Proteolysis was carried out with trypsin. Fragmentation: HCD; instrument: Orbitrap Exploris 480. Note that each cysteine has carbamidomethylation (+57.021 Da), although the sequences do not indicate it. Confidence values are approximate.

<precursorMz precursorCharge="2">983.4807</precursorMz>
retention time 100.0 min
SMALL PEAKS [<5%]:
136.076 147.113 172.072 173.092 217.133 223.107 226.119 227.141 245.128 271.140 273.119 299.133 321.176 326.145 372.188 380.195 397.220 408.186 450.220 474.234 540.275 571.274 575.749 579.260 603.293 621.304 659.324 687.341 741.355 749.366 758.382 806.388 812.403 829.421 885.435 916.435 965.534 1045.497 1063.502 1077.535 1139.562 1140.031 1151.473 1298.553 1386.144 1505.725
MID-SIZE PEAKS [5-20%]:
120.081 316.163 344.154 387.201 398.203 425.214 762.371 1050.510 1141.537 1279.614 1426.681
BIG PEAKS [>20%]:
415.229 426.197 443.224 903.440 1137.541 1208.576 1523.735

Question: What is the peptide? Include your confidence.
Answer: ATGNVPFAASFPGGIEESSK (confidence 0.99)

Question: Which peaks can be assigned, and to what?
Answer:
147.11 → y1 +K
321.18 → y3 +SS
450.22 → y4 +E
579.26 → y5 +E
749.37 → y7 +GI
806.39 → y8 +G
903.44 → y9 +P
1050.51 → y10 +F
1137.54 → y11 +S
1208.58 → y12 +A
1279.61 → y13 +A
1426.68 → y14 +F
1523.74 → y15 +P
762.37 → y15 2+
173.09 → b2 +AT
344.15 → b4 +GN
443.22 → b5 +V
540.28 → b6 +P
687.34 → b7 +F
758.38 → b8 +A
829.42 → b9 +A
885.44 → y9-H2O
1505.73 → y15-H2O
326.15 → b4-H2O
425.21 → b5-H2O
426.20 → b5-NH3
741.36 → b8-NH3
316.16 → a4
415.23 → a5
172.07 → GN internal
217.13 → PF-CO internal
245.13 → PF internal
271.14 → GNV internal
273.12 → TGN internal
372.19 → TGNV internal
387.20 → PFAA internal
474.23 → PFAAS internal
621.30 → PFAASF internal
120.08 → imm. F